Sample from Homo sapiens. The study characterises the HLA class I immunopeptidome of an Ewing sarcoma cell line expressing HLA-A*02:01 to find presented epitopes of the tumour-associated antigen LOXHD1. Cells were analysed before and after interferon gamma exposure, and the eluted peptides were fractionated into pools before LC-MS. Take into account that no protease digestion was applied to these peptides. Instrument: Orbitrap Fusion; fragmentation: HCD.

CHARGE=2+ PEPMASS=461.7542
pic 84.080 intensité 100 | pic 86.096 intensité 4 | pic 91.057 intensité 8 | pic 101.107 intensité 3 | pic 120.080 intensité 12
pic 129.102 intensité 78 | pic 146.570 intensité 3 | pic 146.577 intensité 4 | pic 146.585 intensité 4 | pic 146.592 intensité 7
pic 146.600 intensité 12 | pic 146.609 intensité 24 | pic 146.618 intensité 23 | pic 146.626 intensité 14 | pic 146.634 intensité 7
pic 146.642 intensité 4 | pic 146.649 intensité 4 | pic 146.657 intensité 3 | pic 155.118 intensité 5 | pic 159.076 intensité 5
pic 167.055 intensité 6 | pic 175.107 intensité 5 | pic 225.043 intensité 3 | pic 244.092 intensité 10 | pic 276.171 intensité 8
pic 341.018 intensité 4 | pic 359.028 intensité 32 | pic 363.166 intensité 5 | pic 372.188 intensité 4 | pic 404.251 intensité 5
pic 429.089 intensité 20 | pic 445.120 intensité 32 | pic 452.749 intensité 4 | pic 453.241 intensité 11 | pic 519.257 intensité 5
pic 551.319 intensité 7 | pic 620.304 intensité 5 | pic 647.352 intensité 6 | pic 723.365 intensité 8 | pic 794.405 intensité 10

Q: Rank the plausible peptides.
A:
  KAGDFKTGV (confidence 99%)

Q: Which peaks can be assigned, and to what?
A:
84.08: imm K-17
120.08: imm F
453.24: prec-17^2
794.41: y8
723.37: y7
551.32: y5
647.35: b6
519.26: b5
175.11: y2
404.25: y4
452.75: prec-18^2
372.19: b4
101.11: a1

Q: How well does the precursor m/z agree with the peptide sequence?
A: Calculated m/z 461.7533 implies an error of +2.0 ppm.

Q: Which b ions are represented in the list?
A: b4, b5 and b6.